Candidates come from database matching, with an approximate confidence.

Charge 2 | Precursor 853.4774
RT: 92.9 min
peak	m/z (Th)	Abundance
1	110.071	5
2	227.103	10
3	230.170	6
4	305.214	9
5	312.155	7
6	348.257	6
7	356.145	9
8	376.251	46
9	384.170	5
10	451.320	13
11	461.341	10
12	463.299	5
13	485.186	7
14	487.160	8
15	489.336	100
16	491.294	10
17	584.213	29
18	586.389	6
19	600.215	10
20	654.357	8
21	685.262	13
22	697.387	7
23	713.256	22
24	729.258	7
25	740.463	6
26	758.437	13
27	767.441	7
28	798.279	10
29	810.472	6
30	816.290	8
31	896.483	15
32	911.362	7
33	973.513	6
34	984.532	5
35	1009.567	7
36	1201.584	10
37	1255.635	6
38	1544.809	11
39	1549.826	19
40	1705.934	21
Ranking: {"(tmtpro)-WYLEIMDK(tmtpro)": "high"}
Elemental formula: C68[13C]14H126N12[15N]4O20S; Monoisotopic mass: 1704.9406 Da; Share of listed intensity explained: 18%; Cleavages seen: 6 of 7; From protein: Zinc finger protein 512 (Zfp512, A0A8I6A0X6); Location: 162-169; Measured neutral mass: 1704.940 Da
Annotation: 305.214 = tag ion; 451.320 = y1; 463.299 = a1; 491.294 = b1; 654.357 = b2; 697.387 = y3; 767.441 = b3; 810.472 = y4; 896.483 = b4; 1009.567 = b5; 1255.635 = b7

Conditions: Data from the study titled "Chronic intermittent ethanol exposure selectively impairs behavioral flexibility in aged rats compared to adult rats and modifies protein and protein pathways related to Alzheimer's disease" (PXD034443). Species: Rattus norvegicus. Conditions of this sample: material: hippocampus; time: young adult (8 weeks old at start); tmt mix: ethanol gavage and water gavage rats; fraction: 12. The proteins underwent trypsin digestion. Instrument used: Q Exactive HF.